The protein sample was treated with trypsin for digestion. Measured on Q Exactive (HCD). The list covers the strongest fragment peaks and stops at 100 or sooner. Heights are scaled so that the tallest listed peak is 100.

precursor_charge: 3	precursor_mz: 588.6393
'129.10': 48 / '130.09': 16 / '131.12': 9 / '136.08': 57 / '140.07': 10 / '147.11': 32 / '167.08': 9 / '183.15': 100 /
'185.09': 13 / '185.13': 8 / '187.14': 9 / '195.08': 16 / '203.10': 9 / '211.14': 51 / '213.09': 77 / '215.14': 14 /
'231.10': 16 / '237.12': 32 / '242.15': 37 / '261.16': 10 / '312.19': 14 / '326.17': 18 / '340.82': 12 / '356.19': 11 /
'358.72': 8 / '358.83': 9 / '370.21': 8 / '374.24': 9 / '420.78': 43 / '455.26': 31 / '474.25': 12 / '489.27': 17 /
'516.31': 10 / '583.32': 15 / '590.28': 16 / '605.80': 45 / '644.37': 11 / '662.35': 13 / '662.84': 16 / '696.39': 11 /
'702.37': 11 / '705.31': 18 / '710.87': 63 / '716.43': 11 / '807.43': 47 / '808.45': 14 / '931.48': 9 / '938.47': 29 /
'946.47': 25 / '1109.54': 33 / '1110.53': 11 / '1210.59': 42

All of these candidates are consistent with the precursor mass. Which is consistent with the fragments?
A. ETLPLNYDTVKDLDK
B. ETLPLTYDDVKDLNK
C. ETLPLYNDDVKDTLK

B - ETLPLTYDDVKDLNK. The matched b and y ions number 7 for A, 13 for B and 7 for C.

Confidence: 0.99
Marked peaks: 129.10 is y1-H2O, 130.09 is y1-NH3, 136.08 is immonium Y, 147.11 is y1, 183.15 is internal LP-CO, 187.14 is internal TL-CO, 203.10 is a2, 211.14 is internal LP, 213.09 is b2-H2O, 215.14 is internal TL, 231.10 is b2, 261.16 is y2, 312.19 is internal TLP, 326.17 is b3-H2O, 358.72 is y6 2+, 374.24 is y3, 474.25 is y12 3+, 489.27 is y4, 590.28 is internal PLTYD, 605.80 is y10 2+, 662.35 is y11 2+, 662.84 is y11 2+ isotope, 702.37 is y12-NH3 2+, 710.87 is y12 2+, 716.43 is y6, 946.47 is y8, 1109.54 is y9, 1210.59 is y10